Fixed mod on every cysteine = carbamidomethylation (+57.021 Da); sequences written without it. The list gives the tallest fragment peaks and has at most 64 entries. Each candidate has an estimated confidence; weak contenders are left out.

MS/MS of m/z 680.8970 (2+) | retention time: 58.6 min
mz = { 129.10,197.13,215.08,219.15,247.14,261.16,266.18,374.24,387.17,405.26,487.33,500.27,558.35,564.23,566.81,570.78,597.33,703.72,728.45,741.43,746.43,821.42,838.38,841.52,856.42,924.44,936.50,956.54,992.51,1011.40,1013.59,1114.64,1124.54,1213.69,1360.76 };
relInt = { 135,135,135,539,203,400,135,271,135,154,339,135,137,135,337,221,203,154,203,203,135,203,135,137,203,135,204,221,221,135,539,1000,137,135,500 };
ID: FVTGDIIQIINK, probability 0.99
Mods: none | Chemical formula: C63H105N15O18 | Monoisotopic mass: 1359.7762 Da | Error: +2.4 ppm | Backbone bonds with an ion: 6 of 11 | Protein match: 55 kDa erythrocyte membrane protein (Mpp1, P70290) | Protein's organism: Mus musculus
Explained peaks: 129.10 (y1-H2O+), 219.15 (a2+), 247.14 (b2+), 261.16 (y2+), 374.24 (y3+), 487.33 (y4+), 728.45 (y6+), 1013.59 (y9+), 1114.64 (y10+)

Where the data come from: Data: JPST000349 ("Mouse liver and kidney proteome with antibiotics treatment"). The biological source of the sample is Mus musculus. Sample details: material: kidney. Digestion protease: trypsin. The instrument was TripleTOF 5600.